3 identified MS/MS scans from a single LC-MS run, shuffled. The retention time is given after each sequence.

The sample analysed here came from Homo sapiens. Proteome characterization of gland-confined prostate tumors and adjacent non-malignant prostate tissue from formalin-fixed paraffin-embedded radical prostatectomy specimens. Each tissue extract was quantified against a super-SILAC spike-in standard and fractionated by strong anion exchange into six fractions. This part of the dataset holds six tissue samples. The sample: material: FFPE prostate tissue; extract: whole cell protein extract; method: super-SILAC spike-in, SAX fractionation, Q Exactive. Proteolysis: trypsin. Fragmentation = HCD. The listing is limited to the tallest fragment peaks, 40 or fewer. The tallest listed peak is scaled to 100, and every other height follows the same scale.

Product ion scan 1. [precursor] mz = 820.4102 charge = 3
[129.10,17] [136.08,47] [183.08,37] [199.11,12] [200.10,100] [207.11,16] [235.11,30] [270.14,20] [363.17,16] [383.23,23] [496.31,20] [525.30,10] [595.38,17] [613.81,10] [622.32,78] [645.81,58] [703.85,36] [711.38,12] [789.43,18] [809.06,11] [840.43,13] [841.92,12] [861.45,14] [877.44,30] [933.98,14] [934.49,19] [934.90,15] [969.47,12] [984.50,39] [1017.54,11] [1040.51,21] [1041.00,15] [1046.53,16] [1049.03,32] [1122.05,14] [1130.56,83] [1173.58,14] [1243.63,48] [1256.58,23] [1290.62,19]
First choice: AQYETIAAKNISEAEEWYKSK
Assignment confidence: high, 99%
Labelled peaks: 200.10 b(2) | 1130.56 y(19)++ | 136.08 Imm-Y | 984.50 y(17)++ | 183.08 b(2)-NH3 | 1049.03 y(18)++ | 877.44 y(15)++ | 1256.58 y(10) | 1040.51 y(8) | 934.49 y(16)++ iso1 | 129.10 y(1)-H2O | 363.17 b(3) | 933.98 y(16)++ | 1122.05 y(19)-NH3++ | 840.43 y(6) | 969.47 y(7) | 841.92 y(14)++ | 711.38 y(5) | 525.30 y(4)
Elution time: 127.2 minutes

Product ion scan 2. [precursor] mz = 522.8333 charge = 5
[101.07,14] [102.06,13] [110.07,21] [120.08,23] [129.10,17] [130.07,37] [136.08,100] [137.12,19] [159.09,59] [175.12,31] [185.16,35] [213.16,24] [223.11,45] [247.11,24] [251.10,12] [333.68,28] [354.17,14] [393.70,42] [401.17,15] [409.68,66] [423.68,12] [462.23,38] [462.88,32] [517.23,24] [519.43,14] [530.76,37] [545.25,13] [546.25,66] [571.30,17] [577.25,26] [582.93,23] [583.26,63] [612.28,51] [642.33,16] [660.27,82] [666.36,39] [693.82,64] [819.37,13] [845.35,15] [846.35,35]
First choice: (pyro)-QYNRDWQSYYYHHPQDRDR
Assignment confidence: high, 99%
Labelled peaks: 136.08 Imm-Y | 660.27 b(5) | 546.25 y(12)+++ | 693.82 y(10)++ | 159.09 Imm-W | 612.28 y(9)++ | 393.70 y(6)++ | 462.23 y(7)++ | 530.76 y(8)++ | 846.35 b(6) | 462.88 y(10)+++ | 175.12 y(1) | 517.23 y(11)+++ | 247.11 a(2) | 110.07 Imm-H | 519.43 precursor-NH3^5 | 101.07 Imm-Q | 354.17 y(8)+++ | 545.25 b(4) | 423.68 b(6)++
Elution time: 95.5 minutes

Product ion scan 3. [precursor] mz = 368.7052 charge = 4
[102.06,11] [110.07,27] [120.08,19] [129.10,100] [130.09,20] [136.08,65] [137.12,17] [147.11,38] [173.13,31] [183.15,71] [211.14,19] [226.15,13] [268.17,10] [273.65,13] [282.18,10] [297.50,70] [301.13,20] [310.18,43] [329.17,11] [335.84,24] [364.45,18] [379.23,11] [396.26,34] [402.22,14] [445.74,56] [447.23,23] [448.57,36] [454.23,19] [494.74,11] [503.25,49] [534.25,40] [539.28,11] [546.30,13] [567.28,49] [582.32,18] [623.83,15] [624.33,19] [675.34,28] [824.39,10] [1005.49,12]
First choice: KPIGADSKEVHYK
Assignment confidence: high, 99%
Labelled peaks: 129.10 y(1)-H2O | 183.15 internal PI-CO | 297.50 y(7)+++ | 136.08 Imm-Y | 445.74 y(7)++ | 567.28 y(10)++ | 503.25 y(8)++ | 310.18 y(2) | 147.11 y(1) | 448.57 y(12)+++ | 396.26 b(4) | 675.34 y(5) | 110.07 Imm-H | 335.84 y(8)+++ | 447.23 y(3) | 130.09 y(1)-NH3 | 301.13 internal HY | 454.23 internal PIGAD | 211.14 internal PI | 624.33 y(11)++ iso1 | 582.32 b(6) | 364.45 precursor-NH3++++ | 623.83 y(11)++ | 402.22 y(6)++ | 546.30 y(4) | 273.65 y(4)++ | 226.15 b(2) | 1005.49 y(8) | 329.17 y(5)-H2O++ | 494.74 y(8)-NH3++ | 379.23 b(4)-NH3 | 102.06 Imm-E | 268.17 internal PIG
Elution time: 64.7 minutes